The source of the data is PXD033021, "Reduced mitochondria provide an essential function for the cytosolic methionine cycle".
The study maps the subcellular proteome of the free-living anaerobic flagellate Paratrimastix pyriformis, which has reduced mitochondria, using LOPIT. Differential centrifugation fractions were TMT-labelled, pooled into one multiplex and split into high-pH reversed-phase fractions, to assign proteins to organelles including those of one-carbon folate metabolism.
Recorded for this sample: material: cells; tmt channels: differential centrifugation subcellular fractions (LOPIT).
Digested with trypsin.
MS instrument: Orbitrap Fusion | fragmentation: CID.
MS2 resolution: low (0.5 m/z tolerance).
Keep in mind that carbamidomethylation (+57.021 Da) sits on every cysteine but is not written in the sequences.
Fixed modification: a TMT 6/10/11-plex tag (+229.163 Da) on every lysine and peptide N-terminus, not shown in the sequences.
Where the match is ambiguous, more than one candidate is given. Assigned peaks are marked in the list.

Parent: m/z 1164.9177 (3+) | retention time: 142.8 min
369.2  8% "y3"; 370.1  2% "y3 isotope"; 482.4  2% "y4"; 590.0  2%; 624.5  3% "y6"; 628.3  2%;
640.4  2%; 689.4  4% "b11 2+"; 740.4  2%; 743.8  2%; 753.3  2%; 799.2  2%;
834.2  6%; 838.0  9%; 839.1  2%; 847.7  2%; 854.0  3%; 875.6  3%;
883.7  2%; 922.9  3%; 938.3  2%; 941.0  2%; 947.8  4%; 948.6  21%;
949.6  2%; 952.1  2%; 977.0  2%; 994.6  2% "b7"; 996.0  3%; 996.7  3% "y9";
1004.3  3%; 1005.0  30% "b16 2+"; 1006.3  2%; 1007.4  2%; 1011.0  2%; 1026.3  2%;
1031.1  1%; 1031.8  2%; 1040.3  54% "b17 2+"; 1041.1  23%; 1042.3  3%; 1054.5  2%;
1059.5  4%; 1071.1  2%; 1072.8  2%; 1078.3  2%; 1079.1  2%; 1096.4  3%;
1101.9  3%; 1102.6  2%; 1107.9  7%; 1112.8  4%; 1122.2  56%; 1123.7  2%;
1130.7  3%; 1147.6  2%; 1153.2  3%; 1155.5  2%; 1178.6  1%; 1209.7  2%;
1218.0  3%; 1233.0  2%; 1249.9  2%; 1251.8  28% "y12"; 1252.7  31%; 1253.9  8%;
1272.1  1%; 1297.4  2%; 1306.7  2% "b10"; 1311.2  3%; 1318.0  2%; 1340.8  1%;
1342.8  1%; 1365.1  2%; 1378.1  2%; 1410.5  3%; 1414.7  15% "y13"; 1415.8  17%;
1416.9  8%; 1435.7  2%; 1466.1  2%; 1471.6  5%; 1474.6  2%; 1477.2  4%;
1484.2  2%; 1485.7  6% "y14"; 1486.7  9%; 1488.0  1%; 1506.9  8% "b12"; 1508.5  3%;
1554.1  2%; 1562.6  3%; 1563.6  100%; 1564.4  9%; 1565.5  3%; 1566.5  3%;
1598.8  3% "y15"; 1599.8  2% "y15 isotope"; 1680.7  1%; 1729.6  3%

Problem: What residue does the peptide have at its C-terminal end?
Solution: R (arginine).

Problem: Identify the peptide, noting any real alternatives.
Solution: VNHDAIDLAQAECVELAYPASWADAALPPR
ID confidence: 99%
Not ruled out: none